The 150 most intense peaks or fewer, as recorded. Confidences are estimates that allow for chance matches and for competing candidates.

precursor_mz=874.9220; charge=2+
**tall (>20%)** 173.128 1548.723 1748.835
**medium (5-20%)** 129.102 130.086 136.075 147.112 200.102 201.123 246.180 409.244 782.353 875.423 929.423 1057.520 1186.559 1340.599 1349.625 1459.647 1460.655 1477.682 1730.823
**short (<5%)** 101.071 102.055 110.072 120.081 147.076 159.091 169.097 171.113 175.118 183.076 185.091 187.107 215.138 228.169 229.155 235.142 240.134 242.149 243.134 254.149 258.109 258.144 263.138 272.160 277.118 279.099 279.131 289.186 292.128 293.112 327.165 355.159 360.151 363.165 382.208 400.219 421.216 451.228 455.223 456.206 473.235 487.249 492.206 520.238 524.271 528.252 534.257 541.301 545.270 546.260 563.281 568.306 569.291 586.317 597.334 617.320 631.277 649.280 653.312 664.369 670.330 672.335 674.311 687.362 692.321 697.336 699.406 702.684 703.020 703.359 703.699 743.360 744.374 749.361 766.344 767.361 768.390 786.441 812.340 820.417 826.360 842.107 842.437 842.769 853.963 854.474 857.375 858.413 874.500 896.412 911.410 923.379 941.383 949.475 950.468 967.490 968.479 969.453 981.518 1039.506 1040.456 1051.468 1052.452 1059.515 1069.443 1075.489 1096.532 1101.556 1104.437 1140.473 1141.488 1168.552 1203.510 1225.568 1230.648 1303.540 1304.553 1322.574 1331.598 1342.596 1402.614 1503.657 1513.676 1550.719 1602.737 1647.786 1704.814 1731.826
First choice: TVAQYEKFEEDYVK (prob. 0.99)
PTMs: none
Chemical formula: C80H117N17O27
Calculated monoisotopic mass: 1747.8305 Da
Share of listed intensity explained: 74%
Bond coverage: 13 of 13
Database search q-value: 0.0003
From protein: Sulfotransferase 1 family member D1 (Sult1d1, Q3UZZ6)
Species: Mus musculus
Fragment annotation: 101.071 immonium Q; 102.055 immonium E; 120.081 immonium F; 129.102 y1-18; 130.086 y1-17; 136.075 immonium Y; 147.112 y1; 171.113 int. VA; 173.128 a2; 200.102 int. AQ; 201.123 b2; 228.169 y2-18; 229.155 y2-17; 235.142 int. YV-28; 240.134 int. EK-18; 246.180 y2; 254.149 b3-18; 258.144 int. EK; 263.138 int. YV; 272.160 b3; 277.118 int. FE; 279.099 int. DY; 292.128 int. QY; 293.112 int. YE; 363.165 int. AQY; 382.208 b4-18; 400.219 b4; 409.244 y3; 456.206 y7-18(2+); 492.206 int. AQYE; 524.271 y4; 534.257 int. EKFE; 545.270 b5-18; 546.260 b5-17; 563.281 b5; 653.312 y5; 674.311 b6-18; 692.321 b6; 766.344 y12-17(2+); 782.353 y6; 820.417 b7; 911.410 y7-18; 929.423 y7; 949.475 b8-18; 967.490 b8; 1039.506 y8-18; 1057.520 y8; 1096.532 b9; 1168.552 y9-18; 1186.559 y9; 1225.568 b10; 1322.574 b11-18; 1331.598 y10-18; 1340.599 b11; 1349.625 y10; 1477.682 y11; 1503.657 b12; 1548.723 y12; 1602.737 b13; 1647.786 y13; 1748.835 parent

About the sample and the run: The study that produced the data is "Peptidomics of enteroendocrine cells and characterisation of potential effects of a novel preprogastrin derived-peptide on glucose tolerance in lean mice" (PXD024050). Sampled organism(s): Mus musculus. Peptides analyzed as is, no protease digest. The instrument was Q Exactive.